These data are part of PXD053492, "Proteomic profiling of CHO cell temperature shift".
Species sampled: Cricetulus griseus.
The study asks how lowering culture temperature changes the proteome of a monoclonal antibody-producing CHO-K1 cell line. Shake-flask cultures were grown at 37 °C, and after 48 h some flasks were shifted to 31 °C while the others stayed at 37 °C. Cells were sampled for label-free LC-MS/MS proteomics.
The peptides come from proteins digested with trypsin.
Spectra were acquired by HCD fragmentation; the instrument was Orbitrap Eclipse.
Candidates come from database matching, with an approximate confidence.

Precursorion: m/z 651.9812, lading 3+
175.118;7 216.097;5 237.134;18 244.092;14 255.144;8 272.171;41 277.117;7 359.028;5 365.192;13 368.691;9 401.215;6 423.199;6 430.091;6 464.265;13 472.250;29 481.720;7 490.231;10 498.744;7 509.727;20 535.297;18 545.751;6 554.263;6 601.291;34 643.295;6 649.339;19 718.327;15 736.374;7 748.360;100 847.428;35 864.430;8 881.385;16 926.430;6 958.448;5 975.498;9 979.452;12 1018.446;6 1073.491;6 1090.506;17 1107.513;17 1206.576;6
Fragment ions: 175.118 y1; 216.097 SQ internal; 237.134 b2; 244.092 QD internal; 255.144 y2-NH3; 272.171 y2; 277.117 FE internal; 365.192 b3; 368.691 b7++; 401.215 y3; 464.265 b4; 472.250 y4; 481.720 b9-NH3++; 490.231 b9++; 535.297 b5; 554.263 b10++; 601.291 y5; 649.339 b6; 736.374 b7; 748.360 y6; 847.428 y7; 864.430 b8; 958.448 y8-NH3; 975.498 y8; 979.452 b9; 1073.491 y9-NH3; 1090.506 y9; 1107.513 b10; 1206.576 b11
Ranking:
1. VHQVANSQDQVFEAEPR | 99%
Modified residues: none | Matched intensity: 83% | Protein: eEF1A lysine and N-terminal methyltransferase (Mettl13, G3GZJ7) | Observed mass: 1952.922 Da